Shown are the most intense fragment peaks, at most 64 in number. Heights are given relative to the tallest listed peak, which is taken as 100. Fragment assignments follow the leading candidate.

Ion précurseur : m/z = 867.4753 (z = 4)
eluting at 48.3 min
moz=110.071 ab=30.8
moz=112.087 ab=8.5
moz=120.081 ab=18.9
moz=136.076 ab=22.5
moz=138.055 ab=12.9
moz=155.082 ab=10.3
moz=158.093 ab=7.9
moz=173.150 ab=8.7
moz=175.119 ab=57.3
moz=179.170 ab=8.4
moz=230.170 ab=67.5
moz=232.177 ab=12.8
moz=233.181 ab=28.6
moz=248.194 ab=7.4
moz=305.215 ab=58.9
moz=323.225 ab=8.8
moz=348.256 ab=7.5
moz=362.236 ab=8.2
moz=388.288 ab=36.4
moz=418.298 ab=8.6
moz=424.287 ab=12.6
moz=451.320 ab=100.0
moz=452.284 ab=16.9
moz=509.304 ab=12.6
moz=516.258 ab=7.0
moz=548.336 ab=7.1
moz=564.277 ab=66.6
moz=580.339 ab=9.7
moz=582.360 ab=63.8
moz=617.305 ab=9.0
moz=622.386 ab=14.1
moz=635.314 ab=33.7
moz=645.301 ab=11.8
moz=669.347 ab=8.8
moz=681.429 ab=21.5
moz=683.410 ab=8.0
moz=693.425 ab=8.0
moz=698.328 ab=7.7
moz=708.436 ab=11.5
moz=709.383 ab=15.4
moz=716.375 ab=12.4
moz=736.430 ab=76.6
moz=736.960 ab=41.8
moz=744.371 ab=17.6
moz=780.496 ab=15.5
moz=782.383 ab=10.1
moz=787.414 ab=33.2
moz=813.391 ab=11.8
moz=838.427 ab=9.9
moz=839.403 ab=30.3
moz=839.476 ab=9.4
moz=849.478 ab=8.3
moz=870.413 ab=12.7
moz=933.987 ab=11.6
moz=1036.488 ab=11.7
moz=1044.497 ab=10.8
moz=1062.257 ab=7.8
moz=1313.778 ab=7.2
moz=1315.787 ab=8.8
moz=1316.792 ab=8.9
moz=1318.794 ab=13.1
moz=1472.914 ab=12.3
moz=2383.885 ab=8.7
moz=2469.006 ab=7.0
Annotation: 451.320 [y1] | 582.360 [y2] | 681.429 [y3] | 780.496 [y4] | 1472.914 [y7] | 736.960 [y7^2+] | 452.284 [b1] | 580.339 [b2] | 709.383 [b3] | 838.427 [b4] | 1036.488 [b6-CH4SO] | 424.287 [a1] | 693.425 [int. PYK[+304.2071]] | 120.081 [immonium F] | 136.076 [immonium Y] | 305.215 [cleaved tag]
Peptide call: [+304.2071]-FQEEM[+15.9949]DTVM[+15.9949]K[+304.2071]DPYK[+304.2071]VVMK[+304.2071] (prob. 99%)
Precursor error: +0.5 ppm | Share of listed intensity explained: 34% | Bonds covered: 9 of 17 | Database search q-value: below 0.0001 | Source protein: Nucleolar GTP-binding protein 2 (GNL2, Q13823) | Protein positions: 95-112 | Species: Homo sapiens | Observed mass: 3465.872 Da | Stretches of unproven order: M5-D11, P12-K14

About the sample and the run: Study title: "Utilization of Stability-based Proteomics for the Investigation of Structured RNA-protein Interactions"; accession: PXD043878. Organism(s): Homo sapiens. Sample details: strain: LNCaP; material: nuclear lysate. The proteins had been digested by trypsin. Instrument and fragmentation method: Orbitrap Exploris 480, HCD.